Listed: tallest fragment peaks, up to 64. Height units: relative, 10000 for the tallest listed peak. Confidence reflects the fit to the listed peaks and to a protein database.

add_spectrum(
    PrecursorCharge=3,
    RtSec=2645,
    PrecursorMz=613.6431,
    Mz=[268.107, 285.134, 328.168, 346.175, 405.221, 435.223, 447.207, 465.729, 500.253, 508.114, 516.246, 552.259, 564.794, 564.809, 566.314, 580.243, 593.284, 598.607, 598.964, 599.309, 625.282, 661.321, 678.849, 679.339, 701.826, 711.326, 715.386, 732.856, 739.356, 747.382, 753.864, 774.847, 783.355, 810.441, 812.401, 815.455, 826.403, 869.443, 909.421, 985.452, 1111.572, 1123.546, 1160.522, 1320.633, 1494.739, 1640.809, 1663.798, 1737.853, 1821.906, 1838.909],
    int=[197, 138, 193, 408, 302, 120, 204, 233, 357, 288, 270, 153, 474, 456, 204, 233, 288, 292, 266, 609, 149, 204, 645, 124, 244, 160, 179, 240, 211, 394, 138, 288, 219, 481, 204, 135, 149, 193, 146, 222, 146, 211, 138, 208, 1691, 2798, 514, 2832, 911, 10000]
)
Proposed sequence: TPFHNNYRPQFYVR (prob. 99%)
Modifications: none | Elemental formula: C86H119N25O21 | Theoretical neutral mass: 1837.9012 Da | Error: +3.4 ppm | Source protein: Elongation factor Tu (tuf, A5FIJ9) | Location: 322-335 | Protein's organism: Flavobacterium johnsoniae | Observed mass: 1837.907 Da | Order not shown by the fragments: Y7-R8, P9-F11, V13-R14
What each peak is:
| m/z | ion |
|---|---|
| 405.221 | y6++ |
| 564.794 | y8++ |
| 678.849 | y10++ |
| 747.382 | y11++ |
| 1640.809 | y12+ |
| 1737.853 | y13+ |
| 869.443 | y13++ |
| 346.175 | b3+ |
| 711.326 | b6+ |
| 701.826 | b11++ |
| 783.355 | b12++ |
| 1111.572 | y8-NH3+ |
| 812.401 | y12-NH3++ |
| 328.168 | b3-H2O+ |
| 580.243 | b5-NH3+ |
| 774.847 | b12-NH3++ |
| 1838.909 | precursor+ |

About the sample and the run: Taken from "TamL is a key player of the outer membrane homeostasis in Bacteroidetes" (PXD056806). The sample material stems from Flavobacterium johnsoniae. Recorded for this sample: medium: CYE medium. Digestion protease: trypsin. The measurements were made on timsTOF Pro.